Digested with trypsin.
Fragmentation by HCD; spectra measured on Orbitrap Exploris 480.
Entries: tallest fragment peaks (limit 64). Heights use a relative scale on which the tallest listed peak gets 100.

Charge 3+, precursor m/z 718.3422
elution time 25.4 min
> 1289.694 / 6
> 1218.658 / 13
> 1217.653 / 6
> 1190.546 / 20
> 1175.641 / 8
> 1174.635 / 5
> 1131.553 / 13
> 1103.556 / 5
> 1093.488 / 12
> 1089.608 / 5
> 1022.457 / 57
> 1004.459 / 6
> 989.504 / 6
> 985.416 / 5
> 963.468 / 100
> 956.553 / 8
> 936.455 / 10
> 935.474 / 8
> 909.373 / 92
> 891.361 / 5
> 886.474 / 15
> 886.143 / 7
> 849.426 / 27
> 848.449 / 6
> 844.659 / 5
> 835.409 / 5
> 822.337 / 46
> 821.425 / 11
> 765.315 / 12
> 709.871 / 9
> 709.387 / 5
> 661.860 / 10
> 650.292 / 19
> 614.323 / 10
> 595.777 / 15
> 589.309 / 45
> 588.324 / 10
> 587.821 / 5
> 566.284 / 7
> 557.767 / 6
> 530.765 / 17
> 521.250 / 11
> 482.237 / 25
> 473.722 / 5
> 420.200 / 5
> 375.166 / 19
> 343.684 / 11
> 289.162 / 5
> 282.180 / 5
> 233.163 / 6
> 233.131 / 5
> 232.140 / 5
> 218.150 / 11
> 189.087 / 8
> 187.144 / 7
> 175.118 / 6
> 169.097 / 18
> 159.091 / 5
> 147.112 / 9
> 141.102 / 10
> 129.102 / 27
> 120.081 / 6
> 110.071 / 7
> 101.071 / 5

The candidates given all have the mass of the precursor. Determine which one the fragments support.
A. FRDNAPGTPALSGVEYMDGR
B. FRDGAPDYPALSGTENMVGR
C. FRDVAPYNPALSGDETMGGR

C, FRDVAPYNPALSGDETMGGR.

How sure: confident
What each peak is: b8 (963.468); y9 (909.373); y10 (1022.457); y8 (822.337); b5 (589.309); b7 (849.426); b8^2+ (482.237); y12 (1190.546); y6 (650.292); internal PYN (375.166); internal AP (169.097); b9^2+ (530.765); y12^2+ (595.777); b10 (1131.553); y11 (1093.488); y7 (765.315); y5 (521.250); a7 (821.425); b6^2+ (343.684); internal AP-CO (141.102); a8 (935.474); b10^2+ (566.284); y1 (175.118); b10-NH3^2+ (557.767); imm. F (120.081); y4 (420.200); b8-NH3^2+ (473.722); y3 (289.162); y9-H2O (891.361); a10 (1103.556); internal PAL (282.180); y2 (232.140)